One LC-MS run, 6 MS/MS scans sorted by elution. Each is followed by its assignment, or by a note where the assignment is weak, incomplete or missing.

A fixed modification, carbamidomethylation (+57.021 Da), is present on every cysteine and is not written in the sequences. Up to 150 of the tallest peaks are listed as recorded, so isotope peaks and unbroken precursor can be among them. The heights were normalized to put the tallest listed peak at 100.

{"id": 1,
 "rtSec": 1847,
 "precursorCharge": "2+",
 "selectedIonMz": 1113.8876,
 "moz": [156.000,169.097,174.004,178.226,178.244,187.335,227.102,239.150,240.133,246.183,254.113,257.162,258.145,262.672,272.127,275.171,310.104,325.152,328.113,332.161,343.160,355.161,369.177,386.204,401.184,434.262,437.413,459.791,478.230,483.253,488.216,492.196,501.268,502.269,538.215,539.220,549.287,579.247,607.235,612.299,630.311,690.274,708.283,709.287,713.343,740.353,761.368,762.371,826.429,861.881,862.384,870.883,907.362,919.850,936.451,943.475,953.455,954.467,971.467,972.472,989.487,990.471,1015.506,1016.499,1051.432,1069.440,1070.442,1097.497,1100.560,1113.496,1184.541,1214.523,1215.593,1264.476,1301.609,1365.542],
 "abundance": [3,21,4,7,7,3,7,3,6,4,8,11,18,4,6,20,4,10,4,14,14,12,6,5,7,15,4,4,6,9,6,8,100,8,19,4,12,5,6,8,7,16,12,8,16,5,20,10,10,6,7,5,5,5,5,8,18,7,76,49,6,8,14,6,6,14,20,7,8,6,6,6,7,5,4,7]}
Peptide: SSPAYCTS(ph)S(ph)SDIT(ph)EPEQK [0.15] or SSPAYCTS(ph)SS(ph)DIT(ph)EPEQK [0.15] or SSPAYCT(ph)S(ph)SSDIT(ph)EPEQK [0.10] or SSPAYCT(ph)SS(ph)SDIT(ph)EPEQK [0.10]
Ion assignments, assuming the first: b3-18 254.113, y2-18 257.162, y2-17 258.145, b3 272.127, y2 275.171, b4-18 325.152, int. PAY 332.161, b4 343.160, int. PEQ 355.161, y3-18 386.204, y4-18 483.253, b5-18 488.216, int. PAYC 492.196, y4 501.268, y4 isotope 502.269, y5-18 612.299, y5 630.311, y6-98 713.343, y7-98 826.429

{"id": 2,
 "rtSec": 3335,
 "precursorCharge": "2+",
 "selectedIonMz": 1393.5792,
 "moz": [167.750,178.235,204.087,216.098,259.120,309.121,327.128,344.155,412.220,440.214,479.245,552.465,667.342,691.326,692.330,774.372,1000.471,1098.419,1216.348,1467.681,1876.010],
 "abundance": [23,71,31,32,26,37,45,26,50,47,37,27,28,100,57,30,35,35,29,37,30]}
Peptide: QSQIQVFEDGADTTS(ph)PET(ph)PDSSASK isolated at M+1 [0.70] or QSQIQVFEDGADT(ph)TSPET(ph)PDSSASK isolated at M+1 [0.15] or QSQIQVFEDGADTT(ph)SPET(ph)PDSSASK isolated at M+1 [0.05]
Ion assignments, assuming the first: b2 216.098, b3-17 327.128, b3 344.155, b4-17 440.214, y5 479.245, b6-17 667.342, y7 691.326, y7 isotope 692.330, y8-98 774.372, y10-98 1000.471, y10 1098.419

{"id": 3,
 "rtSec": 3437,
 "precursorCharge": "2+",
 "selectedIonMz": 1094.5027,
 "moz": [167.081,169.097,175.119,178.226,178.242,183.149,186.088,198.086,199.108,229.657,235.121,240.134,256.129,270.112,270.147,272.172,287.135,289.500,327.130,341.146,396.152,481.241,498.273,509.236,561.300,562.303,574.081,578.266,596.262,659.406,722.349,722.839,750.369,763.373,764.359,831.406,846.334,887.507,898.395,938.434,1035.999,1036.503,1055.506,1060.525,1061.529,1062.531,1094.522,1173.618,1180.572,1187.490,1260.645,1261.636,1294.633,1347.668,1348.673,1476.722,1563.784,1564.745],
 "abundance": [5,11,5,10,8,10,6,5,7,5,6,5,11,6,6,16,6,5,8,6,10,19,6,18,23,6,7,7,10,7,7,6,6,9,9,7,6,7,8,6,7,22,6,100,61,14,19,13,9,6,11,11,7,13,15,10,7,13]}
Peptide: QGTGSLS(ph)ESSIPSISDTSTPR isolated at M+1 [0.55] or QGTGS(ph)LSESSIPSISDTSTPR isolated at M+1 [0.45]
Ion assignments, assuming the first: y1 175.119, b2 186.088, b3-17 270.112, y2 272.172, b3 287.135, b4-17 327.130, y5 561.300, y5 isotope 562.303, y7 763.373, y10 1060.525, y10 isotope 1061.529, y10 2nd isotope 1062.531, y11 1173.618, y12 1260.645, y13 1347.668, y13 isotope 1348.673, y14 1476.722

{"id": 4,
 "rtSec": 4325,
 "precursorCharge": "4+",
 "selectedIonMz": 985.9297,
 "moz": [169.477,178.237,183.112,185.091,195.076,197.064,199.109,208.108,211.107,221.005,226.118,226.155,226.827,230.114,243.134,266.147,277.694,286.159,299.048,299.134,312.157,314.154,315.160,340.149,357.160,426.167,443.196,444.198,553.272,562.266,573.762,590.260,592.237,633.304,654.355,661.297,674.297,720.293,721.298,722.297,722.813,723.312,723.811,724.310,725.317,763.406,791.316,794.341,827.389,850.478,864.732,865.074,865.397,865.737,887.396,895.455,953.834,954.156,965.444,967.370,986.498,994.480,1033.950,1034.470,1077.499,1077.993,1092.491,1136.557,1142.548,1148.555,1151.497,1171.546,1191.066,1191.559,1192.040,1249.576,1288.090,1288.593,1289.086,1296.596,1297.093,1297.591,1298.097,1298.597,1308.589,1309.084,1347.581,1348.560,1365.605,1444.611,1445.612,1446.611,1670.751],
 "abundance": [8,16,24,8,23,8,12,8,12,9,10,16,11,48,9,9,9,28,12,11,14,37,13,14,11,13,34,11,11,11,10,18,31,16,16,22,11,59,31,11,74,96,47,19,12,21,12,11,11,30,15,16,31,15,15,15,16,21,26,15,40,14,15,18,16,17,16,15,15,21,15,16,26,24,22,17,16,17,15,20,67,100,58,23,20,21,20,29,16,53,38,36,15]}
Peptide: MS(ph)LEFATGDSTQPNGGLSHTGTPKPPGVQMDQPCCR isolated at M+2 [0.70]
Ion assignments: int. ATG 230.114, b2 299.048, b3-98 314.154, b3-98 isotope 315.160, b4-98 443.196, b4-98 isotope 444.198, b5-98 590.260, y4 592.237, b6-98 661.297, y11^2+ 674.297, y5 720.293, y5 isotope 721.298, y5 2nd isotope 722.297, y12^2+ 722.813, y12^2+ isotope 723.312, y12^2+ 2nd isotope 723.811, y12^2+ 3rd isotope 724.310, b25^3+ 864.732, b25^3+ isotope 865.074, b25-17^2+ 1288.090, b25-17^2+ isotope 1288.593, b25-17^2+ 2nd isotope 1289.086, b25^2+ 1296.596, b25^2+ isotope 1297.093, b25^2+ 2nd isotope 1297.591, b25^2+ 3rd isotope 1298.097, y11 1347.581, y12 1444.611, y12 isotope 1445.612, y12 2nd isotope 1446.611

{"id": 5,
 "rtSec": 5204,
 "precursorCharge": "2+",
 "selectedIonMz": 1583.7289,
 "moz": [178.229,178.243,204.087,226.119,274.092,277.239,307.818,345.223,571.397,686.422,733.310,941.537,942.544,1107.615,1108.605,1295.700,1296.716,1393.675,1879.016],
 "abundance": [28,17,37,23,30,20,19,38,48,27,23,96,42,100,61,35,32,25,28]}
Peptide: DTSSNDINGGVEPTPSTVSTPS(ph)PSADLLGLR isolated at M+2 [0.55]
Ion assignments: y3 345.223, y5 571.397, y6 686.422, b7 733.310, y9 941.537, y9 isotope 942.544, y11-98 1107.615, y13-98 1295.700, y13 1393.675

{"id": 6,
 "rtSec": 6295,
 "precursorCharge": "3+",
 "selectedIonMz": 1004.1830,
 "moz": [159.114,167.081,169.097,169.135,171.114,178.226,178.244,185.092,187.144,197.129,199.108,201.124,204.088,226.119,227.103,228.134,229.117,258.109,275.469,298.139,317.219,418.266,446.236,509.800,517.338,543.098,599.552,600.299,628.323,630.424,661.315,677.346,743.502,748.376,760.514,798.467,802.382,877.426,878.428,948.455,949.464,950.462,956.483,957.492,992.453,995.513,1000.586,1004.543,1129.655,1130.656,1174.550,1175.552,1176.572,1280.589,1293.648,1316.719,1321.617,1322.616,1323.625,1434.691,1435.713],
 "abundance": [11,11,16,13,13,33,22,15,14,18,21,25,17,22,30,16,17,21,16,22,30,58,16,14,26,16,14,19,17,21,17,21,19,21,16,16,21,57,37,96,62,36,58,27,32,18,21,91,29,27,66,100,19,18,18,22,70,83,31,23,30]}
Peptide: no peptide assigned

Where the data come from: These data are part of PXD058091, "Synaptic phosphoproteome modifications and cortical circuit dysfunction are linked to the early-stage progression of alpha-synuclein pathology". Sample organism: Mus musculus. Conditions of this sample: strain: C57; material: sensorimotor cortex homogenate; treatment: monomeric alpha-synuclein (control); time: 3 months post-injection; extract: phosphopeptide enrichment (PolyMAC). Proteins were proteolysed with trypsin. Spectra were acquired by HCD fragmentation; the instrument was Orbitrap Fusion Lumos.